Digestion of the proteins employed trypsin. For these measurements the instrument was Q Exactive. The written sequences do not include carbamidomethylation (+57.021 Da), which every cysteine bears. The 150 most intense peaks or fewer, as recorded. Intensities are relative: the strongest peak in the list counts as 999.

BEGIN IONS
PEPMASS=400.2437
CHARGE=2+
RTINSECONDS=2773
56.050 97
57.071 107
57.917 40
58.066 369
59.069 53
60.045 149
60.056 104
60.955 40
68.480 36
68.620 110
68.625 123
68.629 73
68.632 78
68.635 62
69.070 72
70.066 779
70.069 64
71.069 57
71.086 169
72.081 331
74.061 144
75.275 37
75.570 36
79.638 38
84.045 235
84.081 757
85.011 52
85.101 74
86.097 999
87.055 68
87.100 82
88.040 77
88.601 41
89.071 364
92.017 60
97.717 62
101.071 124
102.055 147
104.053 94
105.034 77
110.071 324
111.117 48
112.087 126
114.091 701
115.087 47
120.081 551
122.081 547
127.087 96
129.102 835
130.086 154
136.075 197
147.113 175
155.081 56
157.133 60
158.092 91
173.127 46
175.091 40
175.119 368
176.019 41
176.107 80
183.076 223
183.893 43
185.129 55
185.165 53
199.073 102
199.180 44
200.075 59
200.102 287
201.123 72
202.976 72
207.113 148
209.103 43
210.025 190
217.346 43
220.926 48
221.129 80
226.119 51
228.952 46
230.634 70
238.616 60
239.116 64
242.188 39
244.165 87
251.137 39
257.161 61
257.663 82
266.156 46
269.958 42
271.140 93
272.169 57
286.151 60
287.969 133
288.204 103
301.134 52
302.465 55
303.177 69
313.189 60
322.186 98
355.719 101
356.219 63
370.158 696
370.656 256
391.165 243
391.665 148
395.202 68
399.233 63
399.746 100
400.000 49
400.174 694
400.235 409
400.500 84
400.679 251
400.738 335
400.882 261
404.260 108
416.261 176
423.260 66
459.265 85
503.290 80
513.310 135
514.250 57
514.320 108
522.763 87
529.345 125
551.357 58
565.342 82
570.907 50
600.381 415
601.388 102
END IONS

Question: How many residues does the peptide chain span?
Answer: Peptide length = 7 residues.

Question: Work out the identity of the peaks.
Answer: 175.12: y_1 +R; 303.18: y_2 +Q; 416.26: y_3 +L; 529.35: y_4 +L; 600.38: y_5 +A; 200.10: b_2 +AQ; 271.14: b_3 +A; 158.09: y_1-NH3; 286.15: y_2-NH3; 183.08: b_2-NH3; 84.05: imm Q-NH3; 86.10: imm L/I; 101.07: imm Q; 112.09: imm R-NH3; 87.10: imm L/I isotope; 601.39: y_5 isotope

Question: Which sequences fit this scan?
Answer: AQALLQR, probability 95%